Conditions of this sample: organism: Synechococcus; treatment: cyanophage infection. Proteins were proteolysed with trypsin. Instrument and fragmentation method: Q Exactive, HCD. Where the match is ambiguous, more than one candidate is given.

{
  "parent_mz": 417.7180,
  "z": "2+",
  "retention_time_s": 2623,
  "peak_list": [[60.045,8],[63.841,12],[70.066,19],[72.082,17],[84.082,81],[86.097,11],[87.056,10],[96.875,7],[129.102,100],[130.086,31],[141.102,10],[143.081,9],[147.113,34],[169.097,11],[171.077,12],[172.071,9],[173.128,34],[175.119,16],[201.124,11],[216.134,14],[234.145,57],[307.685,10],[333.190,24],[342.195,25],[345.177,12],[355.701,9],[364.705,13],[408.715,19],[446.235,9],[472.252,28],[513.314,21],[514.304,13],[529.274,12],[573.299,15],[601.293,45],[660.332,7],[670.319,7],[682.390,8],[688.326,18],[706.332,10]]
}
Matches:
1. SLRDESK (0.90)
Molecular formula: C33H59N11O14 | Calculated monoisotopic mass: 833.4243 Da | Precursor error: -3.4 ppm | Intensity explained: 65% | Bond coverage: 4 of 6 | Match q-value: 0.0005 | Order taken from the database: S1-L2, R3-D4
Explained peaks: y_1+ 147.113; y_2+ 234.145; b_2+ 201.124; b_4+ 472.252; b_5+ 601.293; b_6+ 688.326; y_1-H2O+ 129.102; y_1-NH3+ 130.086; y_2-H2O+ 216.134; y_3-H2O+ 345.177; b_6-H2O+ 670.319; a_1+ 60.045; a_2+ 173.128; a_5+ 573.299; a_6+ 660.332; precursor-H2O++ 408.715; imm K-NH3 84.082; imm L/I 86.097